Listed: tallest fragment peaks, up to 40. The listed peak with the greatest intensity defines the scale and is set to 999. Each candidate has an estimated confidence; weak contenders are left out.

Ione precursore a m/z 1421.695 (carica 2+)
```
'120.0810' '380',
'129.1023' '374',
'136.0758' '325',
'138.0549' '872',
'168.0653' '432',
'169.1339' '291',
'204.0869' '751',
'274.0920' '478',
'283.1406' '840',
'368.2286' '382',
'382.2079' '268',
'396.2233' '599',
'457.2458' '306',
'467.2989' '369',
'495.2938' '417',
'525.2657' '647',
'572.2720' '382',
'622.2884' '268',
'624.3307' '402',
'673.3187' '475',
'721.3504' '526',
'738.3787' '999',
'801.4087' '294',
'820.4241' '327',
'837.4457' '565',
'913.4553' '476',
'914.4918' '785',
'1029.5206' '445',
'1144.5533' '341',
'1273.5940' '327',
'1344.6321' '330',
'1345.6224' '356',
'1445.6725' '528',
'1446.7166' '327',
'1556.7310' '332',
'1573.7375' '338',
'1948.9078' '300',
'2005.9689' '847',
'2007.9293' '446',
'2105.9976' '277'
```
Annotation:
m/z 738.3787: b7
m/z 283.1406: int. PAN
m/z 914.4918: y7
m/z 525.2657: int. PANLE
m/z 396.2233: int. PANL
m/z 837.4457: b8
m/z 1445.6725: y12
m/z 721.3504: b7-NH3
m/z 673.3187: y5
m/z 1029.5206: y8
m/z 495.2938: b5
m/z 624.3307: b6
m/z 572.2720: y4
m/z 120.0810: imm F
m/z 129.1023: y1-H2O
m/z 467.2989: a5
m/z 1144.5533: y9
m/z 1573.7375: y13
m/z 1556.7310: y13-NH3
m/z 1344.6321: y11
m/z 820.4241: b8-NH3
m/z 1273.5940: y10
m/z 136.0758: imm Y
m/z 457.2458: y3
m/z 1948.9078: y16
m/z 801.4087: y6
m/z 169.1339: a2
m/z 382.2079: b4
Sequence: VPANLENVGFEVQTAEDDLKTDFYK, 0.99
Modifications: none; Molecular formula: C127H192N30O44; Matched intensity: 68%; Cleavages seen: 17 of 24; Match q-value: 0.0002; Protein match: Complement component C6 (C6, P13671); Position in protein: 232-256; Species: Homo sapiens; Neutral mass: 2841.375 Da

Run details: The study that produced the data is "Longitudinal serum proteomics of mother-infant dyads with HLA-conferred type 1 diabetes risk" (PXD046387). The origin of the sample is Homo sapiens. Recorded for this sample: material: serum; clinical group: HLA-conferred type 1 diabetes risk; time: time of delivery. Proteolytic enzyme: trypsin. Instrument: Q Exactive HF; fragmentation: HCD.